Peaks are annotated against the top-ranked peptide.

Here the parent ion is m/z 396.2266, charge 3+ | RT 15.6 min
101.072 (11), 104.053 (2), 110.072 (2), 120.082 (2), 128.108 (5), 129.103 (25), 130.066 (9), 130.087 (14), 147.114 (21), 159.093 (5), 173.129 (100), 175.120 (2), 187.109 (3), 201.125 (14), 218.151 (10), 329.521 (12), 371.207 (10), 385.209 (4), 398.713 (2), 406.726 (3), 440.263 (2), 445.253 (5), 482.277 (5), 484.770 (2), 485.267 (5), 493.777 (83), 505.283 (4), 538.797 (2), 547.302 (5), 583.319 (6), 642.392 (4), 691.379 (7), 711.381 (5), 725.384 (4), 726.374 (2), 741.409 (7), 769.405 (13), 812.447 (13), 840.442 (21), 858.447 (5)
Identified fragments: 129.10 [y1-H2O]; 130.09 [y1-NH3]; 147.11 [y1]; 159.09 [immonium W]; 173.13 [a2]; 201.13 [b2]; 218.15 [y2]; 329.52 [y8+++]; 445.25 [y7++]; 482.28 [internal-PLRD]; 484.77 [y8-H2O++]; 485.27 [b8++]; 493.78 [y8++]; 505.28 [y4]; 583.32 [internal-PLRDT]; 769.41 [internal-PLRDTW]
Interpretation: TVPLRDTWAK
Conf.: 0.99
Elemental formula: C54H87N15O15
Mass error: +6.2 ppm
Bonds covered: 5 of 9
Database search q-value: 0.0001
From protein: Glutamine--tRNA ligase (glnS, A0A8S0VX68)
Taxon: Acididesulfobacillus acetoxydans
Measured neutral mass: 1185.658 Da
Order not shown by the fragments: T1-V2, L4-D6, T7-W8

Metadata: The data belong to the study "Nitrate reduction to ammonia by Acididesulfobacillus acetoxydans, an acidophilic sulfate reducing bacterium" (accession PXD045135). Species of origin: Acididesulfobacillus acetoxydans. Sample conditions: strain: DSM 29876; material: cells; medium: anoxic basal medium with glycerol and yeast extract; time: mid-exponential phase; treatment: sulfate as electron acceptor (20 mM sulfate). The peptides come from proteins digested with trypsin. The fragmentation method was HCD, and the measurements were made on Orbitrap Exploris 480.